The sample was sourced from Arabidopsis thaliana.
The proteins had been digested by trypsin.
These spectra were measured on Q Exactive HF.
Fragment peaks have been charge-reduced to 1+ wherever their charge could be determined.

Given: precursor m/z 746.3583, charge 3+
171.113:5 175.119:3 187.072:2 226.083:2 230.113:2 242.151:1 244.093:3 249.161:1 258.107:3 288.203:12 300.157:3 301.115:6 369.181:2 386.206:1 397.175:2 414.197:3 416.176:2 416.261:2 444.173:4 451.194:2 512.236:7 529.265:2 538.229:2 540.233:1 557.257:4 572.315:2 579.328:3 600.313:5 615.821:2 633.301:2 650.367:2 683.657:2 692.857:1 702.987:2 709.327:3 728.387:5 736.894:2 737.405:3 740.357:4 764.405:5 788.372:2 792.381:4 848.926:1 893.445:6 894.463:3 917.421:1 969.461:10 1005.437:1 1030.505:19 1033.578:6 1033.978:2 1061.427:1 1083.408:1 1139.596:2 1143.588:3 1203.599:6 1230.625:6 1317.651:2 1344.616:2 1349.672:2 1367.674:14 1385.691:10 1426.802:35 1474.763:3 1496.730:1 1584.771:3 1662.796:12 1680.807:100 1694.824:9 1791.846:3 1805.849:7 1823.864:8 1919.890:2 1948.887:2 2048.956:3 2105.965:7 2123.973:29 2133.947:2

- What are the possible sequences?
  IGENE(me)PSEHSIHENAYGLAR
ID confidence: 0.90

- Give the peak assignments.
  - y1, 175.119
- y4, 416.261
- y5, 579.328
- y6, 650.367
- y7, 764.405
- y8, 893.445
- y9, 1030.505
- y10, 1143.588
- y11, 1230.625
- y11++, 615.821
- y12, 1367.674
- y13, 1496.730
- y14++, 792.381
- y15, 1680.807
- y16, 1823.864
- y17++, 969.461
- y18++, 1033.978
- y19, 2123.973
- b2, 171.113
- b3, 300.157
- b4, 414.197
- b5, 557.257
- b12, 1344.616
- y12-H2O, 1349.672
- y15-H2O, 1662.796
- y16-H2O, 1805.849
- y17-H2O, 1919.890
- y18-H2O, 2048.956
- y19-H2O, 2105.965
- b4-NH3, 397.175
- b5-NH3, 540.233
- a4, 386.206
- a5, 529.265
- parent-H2O+++, 740.357
- internal GE, 187.072
- internal EN-H2O, 226.083
- internal NE(me)-CO, 230.113
- internal GLA, 242.151
- internal EN, 244.093
- internal NE(me), 258.107
- internal GEN, 301.115
- internal GENE(me), 444.173
- internal PSEH, 451.194
- internal PSEHS, 538.229

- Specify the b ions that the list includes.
  b2, b3, b4, b5 and b12.